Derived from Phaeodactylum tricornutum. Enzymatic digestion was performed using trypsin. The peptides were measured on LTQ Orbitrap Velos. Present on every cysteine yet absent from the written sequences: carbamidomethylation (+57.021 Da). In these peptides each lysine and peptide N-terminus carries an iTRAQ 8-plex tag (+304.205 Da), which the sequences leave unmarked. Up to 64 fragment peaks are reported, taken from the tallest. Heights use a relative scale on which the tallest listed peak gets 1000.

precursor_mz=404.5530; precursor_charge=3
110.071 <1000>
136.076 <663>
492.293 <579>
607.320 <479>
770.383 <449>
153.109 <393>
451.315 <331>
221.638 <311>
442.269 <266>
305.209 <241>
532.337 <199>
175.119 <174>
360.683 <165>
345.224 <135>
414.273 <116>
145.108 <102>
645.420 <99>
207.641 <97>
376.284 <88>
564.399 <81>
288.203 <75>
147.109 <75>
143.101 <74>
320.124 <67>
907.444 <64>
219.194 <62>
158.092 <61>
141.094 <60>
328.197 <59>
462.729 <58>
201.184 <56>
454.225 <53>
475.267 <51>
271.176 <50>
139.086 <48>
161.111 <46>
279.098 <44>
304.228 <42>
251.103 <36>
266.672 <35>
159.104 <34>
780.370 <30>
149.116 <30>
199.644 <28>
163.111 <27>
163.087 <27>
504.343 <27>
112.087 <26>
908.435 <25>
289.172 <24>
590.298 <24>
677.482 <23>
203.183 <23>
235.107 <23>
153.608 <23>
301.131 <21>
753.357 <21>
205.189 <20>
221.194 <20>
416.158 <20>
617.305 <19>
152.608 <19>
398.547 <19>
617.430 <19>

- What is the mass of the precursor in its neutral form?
  1210.637 Da [(m/z − 1.00728) × 3].

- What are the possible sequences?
  * HYDFGLR (confidence 99%)

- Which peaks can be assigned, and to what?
  y1 175.119; y2 288.203; y3 345.224; y4 492.293; y5 607.320; y6 770.383; b1 442.269; b1^2 221.638; b3^2 360.683; b5^2 462.729; y1-NH3 158.092; y2-NH3 271.176; y3-NH3 328.197; y4-NH3 475.267; y5-NH3 590.298; y6-NH3 753.357; a1 414.273; prec-H2O^3 398.547; int. YD-CO 251.103; int. YD 279.098; int. DFG 320.124; H immonium 110.071; R-NH3 immonium 112.087; Y immonium 136.076